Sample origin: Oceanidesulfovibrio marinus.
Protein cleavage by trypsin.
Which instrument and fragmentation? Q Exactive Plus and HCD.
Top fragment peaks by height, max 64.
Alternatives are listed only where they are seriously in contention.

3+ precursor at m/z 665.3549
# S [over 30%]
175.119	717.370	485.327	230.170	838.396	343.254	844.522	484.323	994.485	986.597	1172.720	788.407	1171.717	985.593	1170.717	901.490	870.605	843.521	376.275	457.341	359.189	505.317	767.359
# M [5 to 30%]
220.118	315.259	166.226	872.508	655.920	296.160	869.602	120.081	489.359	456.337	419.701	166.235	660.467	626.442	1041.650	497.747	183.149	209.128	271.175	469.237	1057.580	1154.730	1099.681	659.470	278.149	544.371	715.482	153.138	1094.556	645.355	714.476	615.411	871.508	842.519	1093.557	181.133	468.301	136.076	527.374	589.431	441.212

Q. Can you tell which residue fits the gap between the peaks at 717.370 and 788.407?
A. Taking the difference yields 71.037, in agreement with alanine (A), residue mass 71.037.

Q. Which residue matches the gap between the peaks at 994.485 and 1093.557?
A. Difference 99.072, in line with valine (V) (residue mass 99.068).

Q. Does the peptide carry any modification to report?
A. Yes, modified as follows: a TMT 6/10/11-plex tag on the N-terminus.

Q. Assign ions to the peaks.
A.
175.119 y1 +R
717.370 y6
359.189 y6++
788.407 y7 +A
901.490 y8 +I
1057.580 y10 +GV
767.359 b5
838.396 b6 +A
994.485 b8 +VG
1093.557 b9 +V
136.076 immonium Y
230.170 intact tag
1094.556 b9 M+1

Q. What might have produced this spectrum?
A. [TMT6plex]-YMDAGAVGVIAPMVNTR
Assignment confidence: 99%

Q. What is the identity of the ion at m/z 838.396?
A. m/z: 838.396 | Ion: b6 | Description: the first 6 residues (YMDAGA), charge 1+

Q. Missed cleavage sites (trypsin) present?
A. It has none.

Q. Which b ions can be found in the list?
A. b5, b6, b8 and b9.